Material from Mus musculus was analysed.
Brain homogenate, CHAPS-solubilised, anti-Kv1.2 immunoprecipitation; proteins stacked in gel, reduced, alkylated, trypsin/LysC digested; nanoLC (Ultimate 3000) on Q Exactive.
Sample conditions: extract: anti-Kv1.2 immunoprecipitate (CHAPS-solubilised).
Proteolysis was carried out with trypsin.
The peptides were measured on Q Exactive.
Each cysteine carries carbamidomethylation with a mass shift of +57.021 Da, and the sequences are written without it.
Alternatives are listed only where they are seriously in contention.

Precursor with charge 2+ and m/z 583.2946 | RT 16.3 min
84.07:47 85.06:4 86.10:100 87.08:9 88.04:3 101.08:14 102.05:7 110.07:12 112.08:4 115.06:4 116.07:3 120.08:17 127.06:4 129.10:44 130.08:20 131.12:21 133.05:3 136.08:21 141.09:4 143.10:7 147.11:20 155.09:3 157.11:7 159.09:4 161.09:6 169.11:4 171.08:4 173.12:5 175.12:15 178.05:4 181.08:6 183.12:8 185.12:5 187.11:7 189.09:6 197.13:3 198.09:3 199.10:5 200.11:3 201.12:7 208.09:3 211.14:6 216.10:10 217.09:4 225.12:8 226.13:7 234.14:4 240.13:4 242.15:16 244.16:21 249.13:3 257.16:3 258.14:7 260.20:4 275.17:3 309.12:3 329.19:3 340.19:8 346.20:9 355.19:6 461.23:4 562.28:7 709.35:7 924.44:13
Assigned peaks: 175.12 y_1+; 562.28 y_4+; 709.35 y_5+; 924.44 y_7+; 242.15 b_2+; 329.19 b_3+; 225.12 b_2-NH3+; 86.10 imm(L/I); 120.08 imm(F)
Proposed peptide: QLSQFCLNR
Match confidence: secure, 98%
Next best: none in contention
Calculated mass: 1164.5710 Da; Precursor mass error: +3.1 ppm; Bond coverage: 5 of 8; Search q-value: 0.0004; Precursor neutral mass: 1164.575 Da; Residues the ladder does not order: Q1-L2, C6-N8